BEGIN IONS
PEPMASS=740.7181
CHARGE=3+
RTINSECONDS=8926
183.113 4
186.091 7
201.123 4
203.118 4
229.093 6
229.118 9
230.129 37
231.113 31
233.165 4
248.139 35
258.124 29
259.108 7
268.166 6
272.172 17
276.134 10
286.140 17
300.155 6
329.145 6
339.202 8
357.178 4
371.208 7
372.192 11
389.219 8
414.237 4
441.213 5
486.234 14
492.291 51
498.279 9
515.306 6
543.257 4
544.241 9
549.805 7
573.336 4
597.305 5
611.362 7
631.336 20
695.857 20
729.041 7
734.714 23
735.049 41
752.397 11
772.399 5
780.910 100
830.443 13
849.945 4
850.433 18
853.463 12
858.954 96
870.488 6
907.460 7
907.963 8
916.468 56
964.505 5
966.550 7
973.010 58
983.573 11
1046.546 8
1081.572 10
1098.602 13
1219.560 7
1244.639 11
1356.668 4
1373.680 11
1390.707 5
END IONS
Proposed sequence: QFLDGVGIEYDINQISRPR - 99%
PTMs: none
Monoisotopic mass: 2219.1335 Da
Intensity explained: 85%
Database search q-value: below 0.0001
Precursor neutral mass: 2219.132 Da
Peak assignments: 272.172: y2, 515.306: y4, 870.488: y7, 983.573: y8, 492.291: y8++, 1098.602: y9, 549.805: y9++, 631.336: y10++, 1390.707: y11, 695.857: y11++, 752.397: y12++, 780.910: y13++, 858.954: y15++, 916.468: y16++, 973.010: y17++, 1046.546: y18++, 276.134: b2, 389.219: b3, 830.443: b8, 498.279: y4-NH3, 611.362: y5-NH3, 853.463: y7-NH3, 966.550: y8-NH3, 1081.572: y9-NH3, 1244.639: y10-NH3, 1373.680: y11-NH3, 772.399: y13-NH3++, 849.945: y15-H2O++, 907.460: y16-H2O++, 907.963: y16-NH3++, 964.505: y17-NH3++, 258.124: b2-H2O, 259.108: b2-NH3, 371.208: b3-H2O, 372.192: b3-NH3, 486.234: b4-H2O, 543.257: b5-H2O, 544.241: b5-NH3, 1219.560: b11-H2O, 248.139: a2, 734.714: p-H2O+++, 735.049: p-NH3+++, 183.113: int IS-H2O, 201.123: int IS, 229.118: int LD, 286.140: int LDG, 300.155: int GIE, 329.145: int DGVG

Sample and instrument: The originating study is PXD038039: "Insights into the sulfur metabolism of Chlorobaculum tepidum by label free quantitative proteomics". Species of origin: Chlorobaculum tepidum TLS. Sample conditions: material: whole cell lysate; time: 40 hours post incubation. The peptides come from proteins digested with trypsin. The technique used to fragment the peptides was HCD.